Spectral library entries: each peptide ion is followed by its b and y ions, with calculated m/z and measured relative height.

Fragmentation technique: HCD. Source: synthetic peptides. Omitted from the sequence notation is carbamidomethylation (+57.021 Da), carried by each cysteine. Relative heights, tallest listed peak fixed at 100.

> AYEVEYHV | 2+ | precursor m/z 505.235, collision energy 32
118.086:2.0 [y1];235.108:57.0 [b2];255.145:100.0 [y2];364.150:14.0 [b3];418.208:43.0 [y3];469.716:3.0 [y7++];547.251:34.0 [y4];646.320:52.0 [y5]
775.362:65.0 [y6];938.425:6.0 [y7]

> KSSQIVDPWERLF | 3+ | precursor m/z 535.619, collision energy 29
166.086:7.0 [y1];272.658:3.0 [b5++];279.170:2.0 [y2];322.192:5.0 [b6++];375.700:3.0 [y5++];379.706:3.0 [b7++];424.227:100.0 [y6++];428.232:3.0 [b8++]
431.225:18.0 [b4];435.271:7.0 [y3];481.740:15.0 [y7++];521.272:1.0 [b9++];544.309:57.0 [b5];564.314:34.0 [y4];643.377:15.0 [b6];663.844:3.0 [b11++]
720.386:5.0 [b12++];750.393:24.0 [y5];758.404:45.0 [b7];847.446:48.0 [y6];855.457:4.0 [b8];962.473:19.0 [y7];1061.542:1.0 [y8]

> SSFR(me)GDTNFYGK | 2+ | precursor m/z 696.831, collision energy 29
147.113:28.0 [y1];204.134:100.0 [y2];367.198:56.0 [y3];440.201:12.0 [b8++];492.257:3.0 [b4];513.736:18.0 [b9++];514.266:15.0 [y4];609.799:2.0 [y10++]
653.315:2.0 [y11++];664.305:28.0 [b6];729.357:19.0 [y6];765.353:7.0 [b7];879.396:57.0 [b8];901.405:9.0 [y8];1026.464:73.0 [b9];1189.527:57.0 [b10]
1246.549:28.0 [b11]